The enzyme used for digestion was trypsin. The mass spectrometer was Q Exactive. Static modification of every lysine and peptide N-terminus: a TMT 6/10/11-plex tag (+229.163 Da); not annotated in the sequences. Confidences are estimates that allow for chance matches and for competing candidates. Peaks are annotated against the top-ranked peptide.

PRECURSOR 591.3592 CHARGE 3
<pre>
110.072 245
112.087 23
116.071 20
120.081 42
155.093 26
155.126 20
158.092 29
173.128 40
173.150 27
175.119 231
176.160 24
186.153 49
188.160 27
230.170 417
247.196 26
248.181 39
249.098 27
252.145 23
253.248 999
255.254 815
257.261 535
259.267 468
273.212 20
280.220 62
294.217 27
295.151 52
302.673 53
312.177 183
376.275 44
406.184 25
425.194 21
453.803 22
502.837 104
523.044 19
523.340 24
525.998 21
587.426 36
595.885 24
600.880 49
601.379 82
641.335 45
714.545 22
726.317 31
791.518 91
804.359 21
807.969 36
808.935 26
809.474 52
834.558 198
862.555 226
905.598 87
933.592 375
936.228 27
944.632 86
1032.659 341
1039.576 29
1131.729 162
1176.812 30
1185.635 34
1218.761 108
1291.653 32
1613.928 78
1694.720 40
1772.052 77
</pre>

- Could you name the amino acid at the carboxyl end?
  Arginine (R).

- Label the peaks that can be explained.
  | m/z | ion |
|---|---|
| 175.12 | y1+ +R |
| 312.18 | y2+ +H |
| 641.34 | y5+ +SLE |
| 1185.64 | y11+ |
| 587.43 | b1+ +K |
| 294.22 | b1++ |
| 791.52 | b3+ +FG |
| 862.56 | b4+ +A |
| 933.59 | b5+ +A |
| 1032.66 | b6+ +V |
| 1131.73 | b7+ +V |
| 1218.76 | b8+ +S |
| 158.09 | y1-NH3+ |
| 295.15 | y2-NH3+ |
| 600.88 | b8-H2O++ |
| 834.56 | a4+ |
| 905.60 | a5+ |
| 1772.05 | p+ |
| 110.07 | H immonium |
| 112.09 | R-NH3 immonium |
| 120.08 | F immonium |
| 230.17 | cleaved tag |

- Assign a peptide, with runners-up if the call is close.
  KFGAAVVSLEHR
Posterior probability: 99%

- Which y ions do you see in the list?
  y1, y2, y5 and y11.